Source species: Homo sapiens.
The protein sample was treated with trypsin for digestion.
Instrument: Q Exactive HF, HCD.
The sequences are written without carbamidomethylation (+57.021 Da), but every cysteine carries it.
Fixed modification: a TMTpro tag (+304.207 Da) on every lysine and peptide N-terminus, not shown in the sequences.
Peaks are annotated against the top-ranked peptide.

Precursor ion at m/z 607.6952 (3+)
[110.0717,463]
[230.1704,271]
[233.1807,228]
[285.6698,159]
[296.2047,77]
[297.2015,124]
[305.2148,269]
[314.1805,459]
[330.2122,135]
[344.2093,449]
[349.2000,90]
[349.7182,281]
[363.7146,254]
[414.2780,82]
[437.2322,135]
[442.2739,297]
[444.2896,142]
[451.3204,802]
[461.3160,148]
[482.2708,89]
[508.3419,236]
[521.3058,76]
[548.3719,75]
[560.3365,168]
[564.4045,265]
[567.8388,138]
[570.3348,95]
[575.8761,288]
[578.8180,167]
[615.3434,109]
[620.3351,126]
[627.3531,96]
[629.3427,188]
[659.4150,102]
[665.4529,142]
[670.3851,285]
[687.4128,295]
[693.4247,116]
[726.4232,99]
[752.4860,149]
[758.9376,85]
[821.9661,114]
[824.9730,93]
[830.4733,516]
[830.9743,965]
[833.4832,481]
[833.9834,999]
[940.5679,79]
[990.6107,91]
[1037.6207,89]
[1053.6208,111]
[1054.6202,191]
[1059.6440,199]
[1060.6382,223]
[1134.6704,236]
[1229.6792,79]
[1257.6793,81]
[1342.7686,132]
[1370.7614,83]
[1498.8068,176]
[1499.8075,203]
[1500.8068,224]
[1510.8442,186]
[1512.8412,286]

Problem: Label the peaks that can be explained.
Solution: cleaved tag at 305.21 | b3²⁺ at 344.21 | y1 at 451.32 | b1 at 461.32 | y2 at 564.40 | y8²⁺ at 567.84 | b8²⁺ at 578.82 | b9-H2O²⁺ at 620.34 | b9²⁺ at 629.34 | a3 at 659.42 | y3 at 665.45 | b3-NH3 at 670.39 | b3 at 687.41 | y4 at 752.49 | y6 at 940.57 | y7 at 1037.62 | y8 at 1134.67 | a9 at 1229.68 | b9 at 1257.68 | a10 at 1342.77 | b10 at 1370.76

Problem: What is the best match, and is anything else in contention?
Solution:
#1 RPEPPSTSTLK [0.99]